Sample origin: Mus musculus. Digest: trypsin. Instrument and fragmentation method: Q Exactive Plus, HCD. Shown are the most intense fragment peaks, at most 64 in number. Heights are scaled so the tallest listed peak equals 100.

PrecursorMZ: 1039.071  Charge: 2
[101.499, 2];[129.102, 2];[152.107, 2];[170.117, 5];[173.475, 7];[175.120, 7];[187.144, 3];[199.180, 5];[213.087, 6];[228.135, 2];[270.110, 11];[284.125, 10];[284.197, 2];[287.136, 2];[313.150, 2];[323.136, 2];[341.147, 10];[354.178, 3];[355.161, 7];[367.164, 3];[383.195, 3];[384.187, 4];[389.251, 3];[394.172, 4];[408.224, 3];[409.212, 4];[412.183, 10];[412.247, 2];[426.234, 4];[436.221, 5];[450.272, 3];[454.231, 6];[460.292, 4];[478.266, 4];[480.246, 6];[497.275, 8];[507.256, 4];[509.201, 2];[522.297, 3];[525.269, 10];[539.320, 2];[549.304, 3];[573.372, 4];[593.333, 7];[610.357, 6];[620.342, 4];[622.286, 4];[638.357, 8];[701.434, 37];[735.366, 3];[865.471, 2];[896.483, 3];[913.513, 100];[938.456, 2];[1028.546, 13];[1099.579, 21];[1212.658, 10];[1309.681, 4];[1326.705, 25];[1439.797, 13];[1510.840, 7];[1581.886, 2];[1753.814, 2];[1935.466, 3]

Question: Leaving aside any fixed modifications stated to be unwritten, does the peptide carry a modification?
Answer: Yes. Modification entry: hydroxyisobutyrylation on K19.

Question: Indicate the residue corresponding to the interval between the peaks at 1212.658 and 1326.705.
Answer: With a residue mass of 114.043, asparagine (N) matches the gap of 114.047.

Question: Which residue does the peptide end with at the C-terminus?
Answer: Arginine [R].

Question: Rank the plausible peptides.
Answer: LLGPDAAINLADPDGALAK(hib)R
Posterior probability: 0.90

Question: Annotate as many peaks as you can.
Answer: 913.513 = y8, 701.434 = y6, 1326.705 = y12, 1099.579 = y10, 1028.546 = y9, 1439.797 = y13, 270.110 = int. GPD, 341.147 = int. GPDA, 525.269 = int. PDGALA, 1212.658 = y11, 284.125 = int. PDA, 638.357 = b7, 175.120 = y1, 1510.840 = y14, 355.161 = int. PDAA, 213.087 = int. PD, 610.357 = a7, 454.231 = int. PDGAL, 199.180 = a2, 460.292 = y3, 478.266 = b5-H2O, 1309.681 = y12-NH3, 573.372 = y4, 620.342 = b7-H2O, 383.195 = int. LGPD, 549.304 = b6-H2O, 389.251 = y2, 896.483 = y8-NH3, 1581.886 = y15, 865.471 = b9, 228.135 = int. IN, 284.197 = b3

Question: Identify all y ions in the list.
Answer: y1, y2, y3, y4, y6, y8, y9, y10, y11, y12, y13, y14 and y15.

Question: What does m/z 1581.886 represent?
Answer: m/z 1581.886 = y15; the last 15 residues (AAINLADPDGALAKR), charge 1+.

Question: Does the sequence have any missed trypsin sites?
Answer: Zero missed sites.

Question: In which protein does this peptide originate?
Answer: Dynactin subunit 2 (Dctn2, Q99KJ8), residues 157 to 176.